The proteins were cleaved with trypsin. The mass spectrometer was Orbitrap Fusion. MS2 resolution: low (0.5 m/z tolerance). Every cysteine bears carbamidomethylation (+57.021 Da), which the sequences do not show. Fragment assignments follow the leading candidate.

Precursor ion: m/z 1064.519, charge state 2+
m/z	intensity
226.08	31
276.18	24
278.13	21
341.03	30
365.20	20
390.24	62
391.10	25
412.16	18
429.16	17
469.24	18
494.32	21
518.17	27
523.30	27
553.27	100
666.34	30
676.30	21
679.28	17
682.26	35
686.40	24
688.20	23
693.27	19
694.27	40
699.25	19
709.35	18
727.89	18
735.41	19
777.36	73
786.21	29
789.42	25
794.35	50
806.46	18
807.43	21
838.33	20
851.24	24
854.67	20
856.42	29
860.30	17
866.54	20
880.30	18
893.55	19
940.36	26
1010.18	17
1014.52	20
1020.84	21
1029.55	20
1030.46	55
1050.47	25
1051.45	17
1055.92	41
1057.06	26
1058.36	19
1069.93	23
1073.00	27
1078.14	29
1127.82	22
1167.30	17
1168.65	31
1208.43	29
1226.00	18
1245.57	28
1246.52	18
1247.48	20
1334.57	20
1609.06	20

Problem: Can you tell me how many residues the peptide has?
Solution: Its length is 18 residues.

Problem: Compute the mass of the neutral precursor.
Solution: Neutral mass: 2127.023 Da; formula: (m/z − 1.00728) × 2.

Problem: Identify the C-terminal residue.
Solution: Lysine, K.

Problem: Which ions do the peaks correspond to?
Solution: y2+ +EK 276.18; y3+ +N 390.24; y4+ +Y 553.27; y5+ +I 666.34; y6+ +Q 794.35; y7+ +V 893.55; y8+ +H 1030.46; y10+ +SQ 1245.57; b4+ 412.16; b12+ 1334.57; y6-NH3+ 777.36; b5-NH3+ 523.30; precursor-H2O++ 1055.92; y10+ isotope 1246.52

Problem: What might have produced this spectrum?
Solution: {"APQDQTEISQHVQIYNEK": "almost certain, 99%"}

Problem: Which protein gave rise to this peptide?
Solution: Phycobilisome linker polypeptide (Tery_0999, Q117E7), residues 120 to 137.

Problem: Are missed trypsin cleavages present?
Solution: Count: 0.